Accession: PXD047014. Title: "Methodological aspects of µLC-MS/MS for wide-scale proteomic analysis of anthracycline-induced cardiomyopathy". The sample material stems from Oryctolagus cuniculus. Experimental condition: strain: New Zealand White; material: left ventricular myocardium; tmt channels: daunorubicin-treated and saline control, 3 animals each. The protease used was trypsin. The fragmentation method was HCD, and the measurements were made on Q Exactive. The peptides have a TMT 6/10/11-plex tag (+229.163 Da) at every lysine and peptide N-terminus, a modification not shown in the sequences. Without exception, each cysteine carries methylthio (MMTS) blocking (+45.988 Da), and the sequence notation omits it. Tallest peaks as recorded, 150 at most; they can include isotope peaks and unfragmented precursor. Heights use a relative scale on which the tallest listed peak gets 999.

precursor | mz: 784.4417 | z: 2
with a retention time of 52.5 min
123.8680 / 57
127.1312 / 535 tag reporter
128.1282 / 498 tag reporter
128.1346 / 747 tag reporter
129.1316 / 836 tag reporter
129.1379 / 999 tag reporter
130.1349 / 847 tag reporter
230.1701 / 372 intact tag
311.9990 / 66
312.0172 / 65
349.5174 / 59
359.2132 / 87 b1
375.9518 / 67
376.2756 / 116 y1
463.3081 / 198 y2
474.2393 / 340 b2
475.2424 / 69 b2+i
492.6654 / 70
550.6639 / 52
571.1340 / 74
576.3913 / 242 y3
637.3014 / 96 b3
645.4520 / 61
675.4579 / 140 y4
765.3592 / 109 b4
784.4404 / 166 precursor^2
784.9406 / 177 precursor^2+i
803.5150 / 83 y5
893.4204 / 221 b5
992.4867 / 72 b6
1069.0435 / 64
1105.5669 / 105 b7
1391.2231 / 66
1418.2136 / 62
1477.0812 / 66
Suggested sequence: EDYQQVLSK (prob. 0.99)
Modified residues: only the fixed ones
Calculated mass: 1566.8659 Da
Precursor mass error: +1.9 ppm
Cleavages seen: 8 of 8
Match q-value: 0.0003
Species: Oryctolagus cuniculus
Neutral mass: 1566.869 Da